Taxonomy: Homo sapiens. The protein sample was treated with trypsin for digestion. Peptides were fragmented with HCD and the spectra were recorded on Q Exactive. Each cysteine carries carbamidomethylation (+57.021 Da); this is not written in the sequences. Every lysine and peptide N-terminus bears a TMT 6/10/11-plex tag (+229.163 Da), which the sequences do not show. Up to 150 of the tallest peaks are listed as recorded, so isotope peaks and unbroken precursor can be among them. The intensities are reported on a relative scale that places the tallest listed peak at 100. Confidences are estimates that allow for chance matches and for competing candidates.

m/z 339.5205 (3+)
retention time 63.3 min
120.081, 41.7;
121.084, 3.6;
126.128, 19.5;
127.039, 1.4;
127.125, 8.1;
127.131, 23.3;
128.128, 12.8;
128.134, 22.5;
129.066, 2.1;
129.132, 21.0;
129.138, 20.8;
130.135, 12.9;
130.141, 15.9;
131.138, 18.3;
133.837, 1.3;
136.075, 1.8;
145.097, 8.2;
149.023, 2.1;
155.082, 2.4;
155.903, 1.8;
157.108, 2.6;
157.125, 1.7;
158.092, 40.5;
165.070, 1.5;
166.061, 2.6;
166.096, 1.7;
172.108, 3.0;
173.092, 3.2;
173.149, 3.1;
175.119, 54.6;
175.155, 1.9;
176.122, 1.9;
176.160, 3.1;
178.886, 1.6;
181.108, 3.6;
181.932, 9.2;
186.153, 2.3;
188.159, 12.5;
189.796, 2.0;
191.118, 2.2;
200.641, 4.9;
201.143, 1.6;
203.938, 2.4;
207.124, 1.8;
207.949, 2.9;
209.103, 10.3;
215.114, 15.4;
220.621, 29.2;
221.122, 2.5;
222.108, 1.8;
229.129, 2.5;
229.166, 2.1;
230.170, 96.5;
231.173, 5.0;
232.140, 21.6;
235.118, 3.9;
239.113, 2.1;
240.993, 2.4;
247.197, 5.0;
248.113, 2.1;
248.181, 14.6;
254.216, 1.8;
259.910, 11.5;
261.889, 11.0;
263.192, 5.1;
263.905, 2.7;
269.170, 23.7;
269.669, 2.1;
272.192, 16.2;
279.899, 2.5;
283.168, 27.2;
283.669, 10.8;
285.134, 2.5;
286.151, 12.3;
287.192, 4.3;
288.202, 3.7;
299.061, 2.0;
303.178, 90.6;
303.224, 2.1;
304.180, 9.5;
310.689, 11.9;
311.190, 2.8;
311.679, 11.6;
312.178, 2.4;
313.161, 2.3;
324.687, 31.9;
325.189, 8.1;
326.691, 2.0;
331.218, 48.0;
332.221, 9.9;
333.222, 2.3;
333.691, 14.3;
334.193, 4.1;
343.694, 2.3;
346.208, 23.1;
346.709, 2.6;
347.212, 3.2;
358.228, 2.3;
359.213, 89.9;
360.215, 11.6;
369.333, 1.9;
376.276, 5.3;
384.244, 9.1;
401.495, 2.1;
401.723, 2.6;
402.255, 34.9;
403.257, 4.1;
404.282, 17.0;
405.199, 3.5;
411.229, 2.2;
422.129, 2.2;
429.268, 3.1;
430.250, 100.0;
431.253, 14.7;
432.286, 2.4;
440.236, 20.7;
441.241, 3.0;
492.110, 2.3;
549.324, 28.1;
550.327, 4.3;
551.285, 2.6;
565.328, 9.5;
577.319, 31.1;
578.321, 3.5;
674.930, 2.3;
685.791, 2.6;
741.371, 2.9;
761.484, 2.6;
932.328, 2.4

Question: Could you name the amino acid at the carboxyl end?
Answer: Arginine [R].

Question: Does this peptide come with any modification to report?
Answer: No.

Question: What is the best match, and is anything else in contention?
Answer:
  EAFHAGR [99%]

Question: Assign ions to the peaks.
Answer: immonium F = 120.08 | immonium F 13C = 121.08 | reporter = 126.13 | reporter = 127.13 | reporter = 127.13 | reporter = 128.13 | reporter = 128.13 | internal-AG = 129.07 | reporter = 129.13 | reporter = 129.14 | reporter = 130.14 | reporter = 130.14 | reporter = 131.14 | y1-H2O = 157.11 | y1-NH3 = 158.09 | y1 = 175.12 | y1 13C = 176.12 | internal-HA-CO = 181.11 | internal-HA = 209.10 | y2-NH3 = 215.11 | y4^2+ = 220.62 | y4^2+ 13C = 221.12 | intact tag = 230.17 | intact tag 13C = 231.17 | y2 = 232.14 | internal-FH = 285.13 | y3-NH3 = 286.15 | y3 = 303.18 | y3 13C = 304.18 | a1 = 331.22 | a1 13C = 332.22 | a1 13C2 = 333.22 | b1 = 359.21 | b1 13C = 360.22 | a2 = 402.26 | a2 13C = 403.26 | b2 = 430.25 | b2 13C = 431.25 | y4 = 440.24 | y4 13C = 441.24 | a3 = 549.32 | a3 13C = 550.33 | b3 = 577.32 | b3 13C = 578.32